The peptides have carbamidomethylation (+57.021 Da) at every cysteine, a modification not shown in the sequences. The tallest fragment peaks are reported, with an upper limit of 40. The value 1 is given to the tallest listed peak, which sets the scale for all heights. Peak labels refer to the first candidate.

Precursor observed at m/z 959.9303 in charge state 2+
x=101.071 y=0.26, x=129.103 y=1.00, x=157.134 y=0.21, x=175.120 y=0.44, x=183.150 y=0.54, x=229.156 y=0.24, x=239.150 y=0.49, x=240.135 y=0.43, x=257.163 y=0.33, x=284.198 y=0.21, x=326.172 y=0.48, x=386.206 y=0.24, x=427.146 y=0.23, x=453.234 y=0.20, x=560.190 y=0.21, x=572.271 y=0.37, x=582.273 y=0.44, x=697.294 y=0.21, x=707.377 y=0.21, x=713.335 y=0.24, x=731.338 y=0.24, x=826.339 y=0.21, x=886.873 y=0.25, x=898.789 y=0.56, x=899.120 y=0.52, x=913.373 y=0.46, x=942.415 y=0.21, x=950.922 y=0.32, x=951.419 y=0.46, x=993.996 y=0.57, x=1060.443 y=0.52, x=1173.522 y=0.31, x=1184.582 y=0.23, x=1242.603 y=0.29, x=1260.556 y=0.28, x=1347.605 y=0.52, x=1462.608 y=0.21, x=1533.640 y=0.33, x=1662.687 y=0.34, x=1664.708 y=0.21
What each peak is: y1 +R at 175.120, y3 +MF at 453.234, y4 +E at 582.273, y5 +D at 697.294, y6 +E at 826.339, y7 +S at 913.373, y8 +F at 1060.443, y9 +L at 1173.522, y10 +S at 1260.556, y11 +S at 1347.605, y12 +D at 1462.608, y13 +A at 1533.640, y14 +E at 1662.687, b2 +KQ at 257.163, b3 +E at 386.206, b5 +AD at 572.271, y15-H2O(2+) at 886.873, b2-H2O at 239.150, b2-NH3 at 240.135, precursor-H2O(2+) at 950.922, precursor-NH3(2+) at 951.419, immonium Q at 101.071
First choice: KQEADSSLFSEDEMFR
Confidence in the match: high
Modified residues: none; Elemental formula: C81H123N21O31S; Theoretical neutral mass: 1917.8415 Da; Explained intensity: 54%; Bond coverage: 13 of 15; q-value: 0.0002; Neutral mass: 1917.846 Da

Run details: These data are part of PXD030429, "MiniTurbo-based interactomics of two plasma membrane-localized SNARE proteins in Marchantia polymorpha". Sample from Marchantia polymorpha. The digesting enzyme was trypsin. Acquisition details: instrument Q Exactive, fragmentation HCD.